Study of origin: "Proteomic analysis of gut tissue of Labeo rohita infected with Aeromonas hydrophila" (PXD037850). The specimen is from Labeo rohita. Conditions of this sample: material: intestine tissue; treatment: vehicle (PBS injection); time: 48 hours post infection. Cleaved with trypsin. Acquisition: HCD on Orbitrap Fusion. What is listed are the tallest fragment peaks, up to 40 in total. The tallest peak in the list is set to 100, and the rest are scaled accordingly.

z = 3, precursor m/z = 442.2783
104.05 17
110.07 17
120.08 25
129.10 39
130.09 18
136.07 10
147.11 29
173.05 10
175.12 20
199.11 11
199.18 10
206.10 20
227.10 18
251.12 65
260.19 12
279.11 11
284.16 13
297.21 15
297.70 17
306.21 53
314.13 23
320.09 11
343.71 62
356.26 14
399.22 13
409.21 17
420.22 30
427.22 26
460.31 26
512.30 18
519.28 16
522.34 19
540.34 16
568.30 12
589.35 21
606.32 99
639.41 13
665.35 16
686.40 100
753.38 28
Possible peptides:
  KKVPSVPESLLK | 0.99
PTMs: none
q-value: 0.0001
Organism: Labeo rohita
Measured neutral mass: 1323.813 Da
Assigned peaks:
b2 2+	129.10
y1-NH3	130.09
y1	147.11
y2	260.19
internal PES	314.13
y6 2+	343.71
b3	356.26
internal PESL	427.22
y4	460.31
b5-H2O	522.34
b5	540.34
y5	589.35
b6	639.41
y6	686.40
Looks chimeric with: MFSVASSR (2+, m/z 442.72): y1 175.12, b2 279.11, y4 420.22, y5 519.28, y6 606.32, y7 753.38